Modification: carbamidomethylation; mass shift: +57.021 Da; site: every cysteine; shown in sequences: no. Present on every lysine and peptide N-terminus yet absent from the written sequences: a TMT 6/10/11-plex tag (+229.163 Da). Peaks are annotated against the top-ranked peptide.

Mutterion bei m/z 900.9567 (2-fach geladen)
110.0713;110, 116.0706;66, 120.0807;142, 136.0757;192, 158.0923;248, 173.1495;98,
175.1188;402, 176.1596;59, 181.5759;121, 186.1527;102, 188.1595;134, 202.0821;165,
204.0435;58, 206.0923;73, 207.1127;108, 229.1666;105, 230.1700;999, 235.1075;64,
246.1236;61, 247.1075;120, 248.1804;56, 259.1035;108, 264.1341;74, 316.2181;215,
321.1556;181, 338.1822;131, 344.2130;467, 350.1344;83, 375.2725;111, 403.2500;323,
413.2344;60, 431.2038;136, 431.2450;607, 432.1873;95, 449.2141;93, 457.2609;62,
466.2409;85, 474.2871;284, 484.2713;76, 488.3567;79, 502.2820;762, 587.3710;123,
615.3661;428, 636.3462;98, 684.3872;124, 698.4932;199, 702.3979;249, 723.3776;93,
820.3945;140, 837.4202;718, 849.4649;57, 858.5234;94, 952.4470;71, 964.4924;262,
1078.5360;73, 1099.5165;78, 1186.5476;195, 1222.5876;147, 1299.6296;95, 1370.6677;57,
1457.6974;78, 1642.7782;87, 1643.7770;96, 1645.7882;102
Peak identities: [(175.1188, "y1 +R"), (338.1822, "y2 +Y"), (466.2409, "y3 +Q"), (636.3462, "y5 +GI"), (723.3776, "y6 +S"), (837.4202, "y7 +N"), (952.4470, "y8 +D"), (1099.5165, "y9 +F"), (1186.5476, "y10 +S"), (1299.6296, "y11 +I"), (1370.6677, "y12 +A"), (1457.6974, "y13 +S"), (344.2130, "b1 +N"), (431.2450, "b2 +S"), (502.2820, "b3 +A"), (615.3661, "b4 +I"), (702.3979, "b5 +S"), (849.4649, "b6 +F"), (964.4924, "b7 +D"), (1078.5360, "b8 +N"), (1222.5876, "b10 +SG"), (158.0923, "y1-NH3"), (321.1556, "y2-NH3"), (449.2141, "y3-NH3"), (820.3945, "y7-NH3"), (413.2344, "b2-H2O"), (484.2713, "b3-H2O"), (684.3872, "b5-H2O"), (316.2181, "a1"), (403.2500, "a2"), (474.2871, "a3"), (587.3710, "a4"), (202.0821, "NS internal"), (207.1127, "SF-CO internal"), (235.1075, "SF internal"), (259.1035, "NSG internal"), (350.1344, "SFD internal"), (120.0807, "Imm-F"), (136.0757, "Imm-Y"), (230.1700, "cleaved tag")]
Rank 1: NSAISFDNSGIQYR
Match confidence: very high, 99%
Monoisotopic mass: 1799.9005 Da; Precursor mass error: -0.9 ppm; Matched intensity: 79%; Bonds covered: 13 of 13; From protein: Gamma-aminobutyric acid receptor subunit beta-3 (Gabrb3, P63080); Precursor neutral mass: 1799.899 Da

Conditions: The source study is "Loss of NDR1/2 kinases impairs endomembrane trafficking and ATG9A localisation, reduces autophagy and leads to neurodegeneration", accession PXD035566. Material from Mus musculus was analysed. Sample conditions: strain: C57BL/6J background; material: hippocampus; time: postnatal day 20; extract: total proteome (phospho-enrichment flow-through), high-pH reversed-phase fraction; tmt mix: 5 control and 5 Ndr1/2 double knockout hippocampi; fraction: high-pH fraction 4. Proteolytic enzyme: trypsin. Which instrument and fragmentation? Orbitrap Eclipse and HCD.